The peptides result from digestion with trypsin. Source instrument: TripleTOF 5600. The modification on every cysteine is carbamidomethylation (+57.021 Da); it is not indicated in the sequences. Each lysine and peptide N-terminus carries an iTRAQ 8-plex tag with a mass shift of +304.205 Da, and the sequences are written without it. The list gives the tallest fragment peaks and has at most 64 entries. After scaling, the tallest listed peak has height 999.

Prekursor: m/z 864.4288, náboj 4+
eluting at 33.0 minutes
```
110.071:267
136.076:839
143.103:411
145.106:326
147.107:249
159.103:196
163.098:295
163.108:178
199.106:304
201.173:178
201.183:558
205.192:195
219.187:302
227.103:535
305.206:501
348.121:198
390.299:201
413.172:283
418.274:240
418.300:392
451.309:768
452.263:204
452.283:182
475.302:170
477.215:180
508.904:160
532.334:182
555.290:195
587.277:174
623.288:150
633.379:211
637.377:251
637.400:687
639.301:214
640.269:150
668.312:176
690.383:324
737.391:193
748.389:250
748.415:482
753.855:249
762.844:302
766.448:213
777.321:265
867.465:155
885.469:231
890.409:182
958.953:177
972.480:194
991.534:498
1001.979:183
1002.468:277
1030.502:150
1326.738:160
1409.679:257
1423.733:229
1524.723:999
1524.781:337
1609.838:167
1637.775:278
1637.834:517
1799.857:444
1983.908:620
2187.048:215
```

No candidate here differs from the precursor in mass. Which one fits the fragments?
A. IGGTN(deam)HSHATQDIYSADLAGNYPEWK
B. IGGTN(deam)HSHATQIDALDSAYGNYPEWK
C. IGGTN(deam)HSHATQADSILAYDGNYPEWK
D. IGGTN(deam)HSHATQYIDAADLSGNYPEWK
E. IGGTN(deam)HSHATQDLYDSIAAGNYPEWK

E. Match counts for b and y ions: 13 for A, 11 for B, 10 for C, 10 for D and 16 for E.

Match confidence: 98%
Peak labels:
1524.723,b12
136.076,immonium Y
451.309,y1
637.400,y2
227.103,int PE
1637.834,b13
748.415,b5
1799.857,y13-H2O
418.300,b1
199.106,int PE-CO
110.071,immonium H
1409.679,b24++
753.855,b12-H2O++
885.469,b6
2187.048,b18
639.301,b15+++
766.448,y3
633.379,b4
390.299,a1
555.290,b8++
1001.979,b16++
532.334,b3
668.312,b16+++
867.465,b6-H2O